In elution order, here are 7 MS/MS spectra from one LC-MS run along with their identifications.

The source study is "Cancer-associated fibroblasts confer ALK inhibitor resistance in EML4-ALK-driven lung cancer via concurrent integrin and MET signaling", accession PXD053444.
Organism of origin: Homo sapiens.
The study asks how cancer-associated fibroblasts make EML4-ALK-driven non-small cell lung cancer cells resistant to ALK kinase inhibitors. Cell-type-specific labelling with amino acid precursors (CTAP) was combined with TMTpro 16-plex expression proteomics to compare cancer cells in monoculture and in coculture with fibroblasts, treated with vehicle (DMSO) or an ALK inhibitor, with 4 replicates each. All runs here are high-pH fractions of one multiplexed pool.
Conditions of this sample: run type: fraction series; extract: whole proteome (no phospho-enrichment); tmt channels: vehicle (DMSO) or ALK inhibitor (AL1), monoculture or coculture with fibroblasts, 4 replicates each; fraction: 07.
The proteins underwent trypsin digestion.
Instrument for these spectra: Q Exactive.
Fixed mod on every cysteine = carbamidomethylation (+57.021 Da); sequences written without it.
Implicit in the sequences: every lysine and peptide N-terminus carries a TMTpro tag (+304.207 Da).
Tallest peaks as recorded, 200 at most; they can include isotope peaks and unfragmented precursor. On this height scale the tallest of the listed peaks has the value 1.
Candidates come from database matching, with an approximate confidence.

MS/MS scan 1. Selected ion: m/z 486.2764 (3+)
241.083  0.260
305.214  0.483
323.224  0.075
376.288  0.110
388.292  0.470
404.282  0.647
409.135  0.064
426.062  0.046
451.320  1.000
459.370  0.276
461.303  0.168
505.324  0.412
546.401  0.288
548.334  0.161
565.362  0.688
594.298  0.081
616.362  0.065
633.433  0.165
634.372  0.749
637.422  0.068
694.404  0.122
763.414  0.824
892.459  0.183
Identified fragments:
mz,ion
451.320,y1
763.414,b4
634.372,b3
565.362,y2
404.282,b1
305.214,intact tag
892.459,b5
548.334,y2-NH3
694.404,y3
376.288,a1
616.362,b3-H2O
Sequence: VTEEENK
Posterior probability: 99%
Also possible: none close
Modified residues: only the fixed ones; Explained intensity: 68%

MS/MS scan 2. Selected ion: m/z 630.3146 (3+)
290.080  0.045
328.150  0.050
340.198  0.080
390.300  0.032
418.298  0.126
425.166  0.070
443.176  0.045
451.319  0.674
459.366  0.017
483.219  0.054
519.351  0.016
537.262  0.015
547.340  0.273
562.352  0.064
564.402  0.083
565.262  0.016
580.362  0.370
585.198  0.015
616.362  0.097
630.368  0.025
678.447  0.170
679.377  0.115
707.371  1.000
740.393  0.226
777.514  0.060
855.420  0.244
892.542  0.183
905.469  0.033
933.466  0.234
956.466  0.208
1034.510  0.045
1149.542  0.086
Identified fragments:
mz,ion
707.371,b3
451.319,y1
580.362,y2
547.340,b2
855.420,y4
933.466,b5
740.393,y3
956.466,y5
418.298,b1
679.377,a3
1149.542,b7
562.352,y2-H2O
328.150,internal PET
290.080,internal EC
443.176,internal PETD
1034.510,b6
905.469,a5
390.300,a1
519.351,a2
Sequence: LECPETDCEK
Posterior probability: 99%
Also possible: none close
Modified residues: only the fixed ones; Explained intensity: 81%

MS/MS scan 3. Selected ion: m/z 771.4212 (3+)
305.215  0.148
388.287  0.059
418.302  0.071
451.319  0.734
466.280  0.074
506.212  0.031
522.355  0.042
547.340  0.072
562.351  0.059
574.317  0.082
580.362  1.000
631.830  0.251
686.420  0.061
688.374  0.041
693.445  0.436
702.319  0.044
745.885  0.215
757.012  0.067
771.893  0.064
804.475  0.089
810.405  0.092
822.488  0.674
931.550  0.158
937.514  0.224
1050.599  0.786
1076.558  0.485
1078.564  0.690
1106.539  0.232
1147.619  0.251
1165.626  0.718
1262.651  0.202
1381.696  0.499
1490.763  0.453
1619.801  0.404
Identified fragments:
mz,ion
580.362,y2
1050.599,y6
451.319,y1
1165.626,y7
822.488,y4
1381.696,y9
1490.763,b10
693.445,y3
1619.801,b11
1147.619,b7
631.830,b8(2+)
937.514,y5
745.885,b10(2+)
1262.651,b8
931.550,b5
305.215,intact tag
810.405,b11(2+)
804.475,y4-H2O
574.317,b7(2+)
466.280,b5(2+)
547.340,b2
418.302,b1
686.420,b3-NH3
562.351,y2-H2O
688.374,b9(2+)
Sequence: IERLDTDDLDEIEK
Posterior probability: 99%
Also possible: none close
Modified residues: only the fixed ones; Explained intensity: 82%

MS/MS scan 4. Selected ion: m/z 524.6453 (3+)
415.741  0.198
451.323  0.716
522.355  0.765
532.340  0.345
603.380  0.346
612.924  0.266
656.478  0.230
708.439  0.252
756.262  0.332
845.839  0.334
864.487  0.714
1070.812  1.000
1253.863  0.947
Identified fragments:
mz,ion
522.355,y2
451.323,y1
864.487,b5
603.380,b3
532.340,b2
708.439,y3
Sequence: INAFNWAK
Posterior probability: 99%
Also possible: none close
Modified residues: only the fixed ones; Explained intensity: 49%

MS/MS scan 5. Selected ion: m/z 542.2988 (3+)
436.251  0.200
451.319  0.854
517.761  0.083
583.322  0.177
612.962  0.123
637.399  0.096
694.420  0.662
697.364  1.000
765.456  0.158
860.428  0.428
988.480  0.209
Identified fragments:
mz,ion
697.364,b3
451.319,y1
694.420,y3
860.428,b4
988.480,b6
436.251,b1
583.322,b2
765.456,y4
637.399,y2
Sequence: MFNYAGWK
Posterior probability: 99%
Also possible: none close
Modified residues: only the fixed ones; Explained intensity: 95%

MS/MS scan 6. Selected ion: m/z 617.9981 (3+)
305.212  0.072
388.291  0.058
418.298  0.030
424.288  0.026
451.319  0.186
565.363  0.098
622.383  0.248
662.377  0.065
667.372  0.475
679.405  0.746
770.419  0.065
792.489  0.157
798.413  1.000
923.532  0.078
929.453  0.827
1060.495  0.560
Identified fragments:
mz,ion
798.413,b4
929.453,b5
679.405,y4
1060.495,b6
667.372,b3
622.383,y3
451.319,y1
792.489,y5
565.363,y2
923.532,y6
305.212,intact tag
770.419,a4
662.377,y4-NH3
424.288,a1
Sequence: FTNMMMIGGNK
Posterior probability: 99%
Also possible: none close
Modified residues: only the fixed ones; Explained intensity: 98%

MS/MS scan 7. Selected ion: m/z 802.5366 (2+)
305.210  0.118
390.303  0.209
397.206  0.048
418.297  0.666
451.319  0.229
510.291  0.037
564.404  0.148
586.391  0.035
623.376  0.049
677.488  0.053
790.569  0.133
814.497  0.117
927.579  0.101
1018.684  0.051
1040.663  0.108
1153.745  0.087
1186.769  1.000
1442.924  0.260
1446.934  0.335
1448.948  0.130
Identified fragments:
mz,ion
1186.769,y8
418.297,b1
451.319,y1
390.303,a1
564.404,y2
790.569,y4
814.497,b5
1040.663,b7
927.579,b6
1153.745,b8
677.488,y3
1018.684,y6
623.376,internal PALDLL
397.206,internal PALD
510.291,internal PALDL
586.391,b3
Sequence: IPALDLLIK
Posterior probability: 99%
Also possible: none close
Modified residues: only the fixed ones; Explained intensity: 78%